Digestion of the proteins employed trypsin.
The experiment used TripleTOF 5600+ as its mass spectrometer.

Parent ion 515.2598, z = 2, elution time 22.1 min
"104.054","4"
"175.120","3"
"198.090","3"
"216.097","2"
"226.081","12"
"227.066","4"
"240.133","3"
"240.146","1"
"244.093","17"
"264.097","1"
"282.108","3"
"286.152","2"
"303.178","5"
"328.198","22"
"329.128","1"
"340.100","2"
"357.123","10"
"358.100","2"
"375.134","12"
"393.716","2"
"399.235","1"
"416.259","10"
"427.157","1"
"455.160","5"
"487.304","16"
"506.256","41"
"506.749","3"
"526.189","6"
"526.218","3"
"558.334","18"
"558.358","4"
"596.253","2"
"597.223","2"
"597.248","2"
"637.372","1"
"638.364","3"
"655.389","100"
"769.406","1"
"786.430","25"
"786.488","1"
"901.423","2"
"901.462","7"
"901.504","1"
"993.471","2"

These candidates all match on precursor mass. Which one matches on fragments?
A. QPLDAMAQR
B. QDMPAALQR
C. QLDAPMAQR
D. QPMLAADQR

Candidate B, QDMPAALQR. The counts of b and y ions that match are 3 for A, 12 for B, 3 for C and 3 for D.

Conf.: 99%
Marked peaks:
- y6+, 655.389
- precursor-H2O++, 506.256
- y7+, 786.430
- y6++, 328.198
- y5+, 558.334
- b2+, 244.093
- y4+, 487.304
- b3+, 375.134
- b2-H2O+, 226.081
- b3-H2O+, 357.123
- y3+, 416.259
- y8+, 901.462
- y2+, 303.178
- b4-NH3+, 455.160
- M immonium, 104.054
- b2-NH3+, 227.066
- y1+, 175.120
- precursor-NH3++, 506.749
- internal PAA, 240.133
- y6-NH3+, 638.364
- a2+, 216.097
- y2-NH3+, 286.152
- b6-H2O+, 596.253
- y7++, 393.716
- y7-NH3+, 769.406
- y3-NH3+, 399.235